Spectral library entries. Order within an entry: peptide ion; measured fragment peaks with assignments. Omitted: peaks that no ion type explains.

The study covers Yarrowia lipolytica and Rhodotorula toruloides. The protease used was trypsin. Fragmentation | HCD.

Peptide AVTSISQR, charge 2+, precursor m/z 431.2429
(143.117, 544)(a(2)) (161.091, 36)(internal TS-28)
(171.075, 18)(internal TS-18) (171.112, 207)(b(2))
(173.127, 16)(internal VT-28) (175.118, 48)(y(1))
(189.086, 52)(internal TS) (201.122, 20)(internal VT)
(254.149, 16)(b(3)-18) (272.159, 38)(b(3))
(286.149, 13)(y(2)-17) (303.176, 20)(y(2))
(337.184, 30)(y(6)-18^2) (341.181, 31)(b(4)-18)
(346.189, 36)(y(6)^2) (373.182, 24)(y(3)-17)
(386.715, 65)(y(7)-18^2) (390.208, 232)(y(3))
(422.237, 98)(precursor-18^2) (503.293, 211)(y(4))
(572.314, 15)(y(5)-18) (590.325, 314)(y(5))
(673.362, 38)(y(6)-18) (674.346, 18)(y(6)-17)
(691.372, 999)(y(6)) (790.443, 11)(y(7))
Est. probability: 99%

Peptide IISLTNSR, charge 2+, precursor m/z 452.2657
(173.127, 22)(internal IS-28) (175.118, 17)(y(1))
(199.179, 411)(a(2)) (201.122, 19)(internal IS)
(227.174, 89)(b(2)) (296.196, 16)(b(3)-18)
(314.207, 17)(b(3)) (359.167, 13)(y(3)-17)
(376.193, 12)(y(3)) (460.216, 12)(y(4)-17)
(477.240, 88)(y(4)) (590.324, 66)(y(5))
(659.344, 22)(y(6)-18) (660.330, 15)(y(6)-17)
(677.355, 999)(y(6)) (772.430, 13)(y(7)-18)
(790.439, 109)(y(7))
Est. probability: 99%

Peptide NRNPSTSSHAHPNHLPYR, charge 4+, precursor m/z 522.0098
(110.070, 285)(immonium H) (175.118, 86)(y(1))
(218.121, 68)(y(3)^2) (276.140, 93)(b(5)-18^2)
(385.193, 222)(b(3)) (435.234, 999)(y(3))
(448.740, 498)(y(7)^2) (467.552, 163)(b(13)^3)
(511.268, 84)(internal HLPY) (513.242, 605)(b(14)^3)
(517.505, 203)(precursor-18^4) (517.752, 515)(precursor-17^4)
(518.005, 215)(precursor-17^4 13C) (526.745, 87)(b(10)^2)
(548.319, 134)(y(4)) (550.932, 93)(b(15)^3)
(552.789, 87)(y(9)^2) (595.276, 346)(b(11)^2)
(621.314, 103)(y(10)^2) (664.836, 193)(y(11)^2)
(685.376, 151)(y(5)) (700.824, 307)(b(13)^2)
(708.351, 173)(y(12)^2) (758.872, 314)(y(13)^2)
(769.353, 420)(b(14)^2) (896.474, 223)(y(7))
Est. probability: 99%